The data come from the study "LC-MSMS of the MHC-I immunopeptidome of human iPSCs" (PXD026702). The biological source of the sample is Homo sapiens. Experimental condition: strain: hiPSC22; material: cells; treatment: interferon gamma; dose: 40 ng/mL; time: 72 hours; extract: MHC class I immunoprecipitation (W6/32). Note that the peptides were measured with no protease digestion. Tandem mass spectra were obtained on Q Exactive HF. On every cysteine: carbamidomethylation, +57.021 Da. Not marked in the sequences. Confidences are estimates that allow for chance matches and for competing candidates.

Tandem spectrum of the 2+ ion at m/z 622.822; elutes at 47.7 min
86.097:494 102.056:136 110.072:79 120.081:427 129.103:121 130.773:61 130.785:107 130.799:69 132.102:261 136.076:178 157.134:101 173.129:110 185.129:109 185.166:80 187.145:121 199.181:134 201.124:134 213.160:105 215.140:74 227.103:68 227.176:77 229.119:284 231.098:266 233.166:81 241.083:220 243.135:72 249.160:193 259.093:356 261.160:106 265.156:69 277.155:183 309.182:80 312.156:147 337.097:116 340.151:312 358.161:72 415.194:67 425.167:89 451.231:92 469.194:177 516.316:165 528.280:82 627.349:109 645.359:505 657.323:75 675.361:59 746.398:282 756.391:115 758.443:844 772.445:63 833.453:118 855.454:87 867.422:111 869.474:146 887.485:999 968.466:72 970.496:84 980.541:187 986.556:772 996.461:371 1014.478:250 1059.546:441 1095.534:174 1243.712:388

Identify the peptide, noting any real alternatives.
EEVEIEREVL (confidence 99%)

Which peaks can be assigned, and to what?
132.102: y1
516.316: y4
645.359: y5
758.443: y6
887.485: y7
986.556: y8
259.093: b2
358.161: b3
1014.478: b8
213.160: y2-H2O
627.349: y5-H2O
869.474: y7-H2O
241.083: b2-H2O
340.151: b3-H2O
469.194: b4-H2O
867.422: b7-H2O
996.461: b8-H2O
1095.534: b9-H2O
102.056: a1
231.098: a2
201.124: int. EV-CO
215.140: int. EI-CO
229.119: int. EV
243.135: int. EI
415.194: int. ERE
528.280: int. EIER
86.097: imm(L/I)

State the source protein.
Cobalamin trafficking protein CblD (MMADHC, Q9H3L0), residues 191 to 200.

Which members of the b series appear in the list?
b2, b3 and b8.